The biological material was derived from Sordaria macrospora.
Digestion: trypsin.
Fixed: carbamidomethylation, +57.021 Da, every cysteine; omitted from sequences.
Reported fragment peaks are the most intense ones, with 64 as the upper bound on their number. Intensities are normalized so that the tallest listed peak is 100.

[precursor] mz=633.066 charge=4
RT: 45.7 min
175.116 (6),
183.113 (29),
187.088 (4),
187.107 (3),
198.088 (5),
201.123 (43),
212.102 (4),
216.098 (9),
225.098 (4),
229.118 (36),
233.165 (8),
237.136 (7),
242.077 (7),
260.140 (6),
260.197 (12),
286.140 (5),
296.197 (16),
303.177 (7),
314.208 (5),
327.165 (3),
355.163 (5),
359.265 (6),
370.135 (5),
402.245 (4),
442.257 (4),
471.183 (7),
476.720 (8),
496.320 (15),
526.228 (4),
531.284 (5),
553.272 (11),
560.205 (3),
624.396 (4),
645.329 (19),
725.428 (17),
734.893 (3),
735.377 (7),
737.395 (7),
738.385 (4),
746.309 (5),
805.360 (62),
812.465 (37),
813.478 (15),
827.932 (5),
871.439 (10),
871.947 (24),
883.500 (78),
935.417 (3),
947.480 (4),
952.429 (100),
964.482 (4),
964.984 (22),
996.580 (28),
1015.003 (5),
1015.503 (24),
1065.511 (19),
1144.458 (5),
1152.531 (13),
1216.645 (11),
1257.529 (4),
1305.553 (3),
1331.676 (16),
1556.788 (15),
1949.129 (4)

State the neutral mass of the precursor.
2528.235 Da, which is the difference m/z − 1.00728 multiplied by 4.

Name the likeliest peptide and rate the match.
LDGSQTWSVSHDGYLASTQHVIK (high, 99%)

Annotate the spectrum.
y_8 883.50, a_2 201.12, y_7 812.47, b_2 229.12, y_9 996.58, y_6 725.43, y_12 1331.68, y_4 496.32, y_2 260.20, y_11 1216.65, y_16²⁺ 871.44, y_3 359.27, b_4-H2O 355.16, y_18²⁺ 1015.00, y_15²⁺ 827.93, b_3 286.14, y_17²⁺ 964.48, y_8²⁺ 442.26, y_13²⁺ 734.89
Probably mixed in: LSIFCNEVQR/2 at m/z 633.32, with y_2 303.18, b_3 314.21, y_3 402.25, y_4 531.28, y_5 645.33, y_6 805.36, y_7 952.43, y_8 1065.51